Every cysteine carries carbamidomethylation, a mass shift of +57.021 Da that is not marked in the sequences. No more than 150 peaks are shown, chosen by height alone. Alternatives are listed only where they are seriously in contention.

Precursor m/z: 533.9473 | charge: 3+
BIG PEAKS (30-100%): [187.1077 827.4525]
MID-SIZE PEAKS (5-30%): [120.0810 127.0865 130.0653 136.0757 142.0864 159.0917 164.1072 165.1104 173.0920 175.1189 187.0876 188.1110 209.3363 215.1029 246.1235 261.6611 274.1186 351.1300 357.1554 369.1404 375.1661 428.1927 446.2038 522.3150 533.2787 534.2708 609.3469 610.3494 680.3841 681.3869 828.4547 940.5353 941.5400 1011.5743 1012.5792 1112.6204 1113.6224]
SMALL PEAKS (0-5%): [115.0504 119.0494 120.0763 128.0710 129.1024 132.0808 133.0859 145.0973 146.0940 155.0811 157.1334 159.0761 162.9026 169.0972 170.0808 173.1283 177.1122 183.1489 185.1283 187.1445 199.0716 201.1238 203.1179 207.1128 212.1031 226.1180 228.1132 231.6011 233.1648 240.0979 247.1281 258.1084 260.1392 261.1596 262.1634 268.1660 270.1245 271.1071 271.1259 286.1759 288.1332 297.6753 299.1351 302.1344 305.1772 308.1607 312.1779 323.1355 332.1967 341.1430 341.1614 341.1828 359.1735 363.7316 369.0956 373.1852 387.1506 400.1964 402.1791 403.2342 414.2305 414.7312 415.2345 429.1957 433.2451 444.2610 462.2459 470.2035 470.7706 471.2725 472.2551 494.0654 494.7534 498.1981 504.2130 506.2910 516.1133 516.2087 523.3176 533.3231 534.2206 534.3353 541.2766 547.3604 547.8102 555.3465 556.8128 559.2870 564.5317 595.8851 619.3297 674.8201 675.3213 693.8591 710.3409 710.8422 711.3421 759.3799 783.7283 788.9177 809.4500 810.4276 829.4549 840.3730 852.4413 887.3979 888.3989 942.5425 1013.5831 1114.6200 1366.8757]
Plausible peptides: {"DVSWTAIFASPLHR": "firm"}
Modified residues: none; Molecular formula: C74H110N20O20; Calculated mass: 1598.8205 Da; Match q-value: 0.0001; From protein: phosphoglycerate mutase (2,3-diphosphoglycerate-dependent) (sll0395, Q55734); Residues: 46-59; Precursor neutral mass: 1598.820 Da; Stretches of unproven order: D1-V2, P11-L12
Ion assignments: 175.12 y_1 | 312.18 y_2 | 522.32 y_4 | 261.66 y_4++ | 609.35 y_5 | 305.18 y_5++ | 680.38 y_6 | 827.45 y_7 | 414.23 y_7++ | 940.54 y_8 | 470.77 y_8++ | 1011.57 y_9 | 506.29 y_9++ | 1112.62 y_10 | 556.81 y_10++ | 215.10 b_2 | 302.13 b_3 | 810.43 y_7-NH3 | 547.81 y_10-H2O++ | 470.20 b_4-H2O | 187.11 a_2 | 145.10 int(TA-CO) | 155.08 int(TA-H2O) | 157.13 int(AI-CO) | 159.08 int(AS) | 173.09 int(TA) | 185.13 int(AI) | 233.16 int(IF-CO) | 246.12 int(SW-CO) | 260.14 int(WT-CO) | 261.16 int(IF) | 268.17 int(TAI-H2O) | 270.12 int(WT-H2O) | 274.12 int(SW) | 286.18 int(TAI) | 288.13 int(WT) | 332.20 int(AIF) | 341.16 int(WTA-H2O) | 357.16 int(SWT-H2O) | 359.17 int(WTA) | 373.19 int(VSW) | 375.17 int(SWT) | 403.23 int(AIFA) | 433.25 int(TAIF) | 446.20 int(SWTA) | 472.26 int(WTAI) | 120.08 imm. F | 159.09 imm. W | 188.11 a_2 M+1 | 247.13 int(SW-CO) M+1 | 262.16 y_4++ M+1 | 271.13 int(WT-H2O) M+1 | 414.73 y_7++ M+1 | 415.23 y_7++ M+2 | 523.32 y_4 M+1 | 610.35 y_5 M+1 | 681.39 y_6 M+1 | 828.45 y_7 M+1 | 829.45 y_7 M+2 | 941.54 y_8 M+1 | 942.54 y_8 M+2 | 1012.58 y_9 M+1 | 1013.58 y_9 M+2 | 1113.62 y_10 M+1 | 1114.62 y_10 M+2

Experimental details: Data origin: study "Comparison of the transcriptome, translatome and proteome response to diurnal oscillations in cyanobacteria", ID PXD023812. Biological source: Synechocystis sp. PCC 6803 substr. GT-I. The digesting enzyme was trypsin. The instrument was Q Exactive HF, and the fragmentation method was HCD.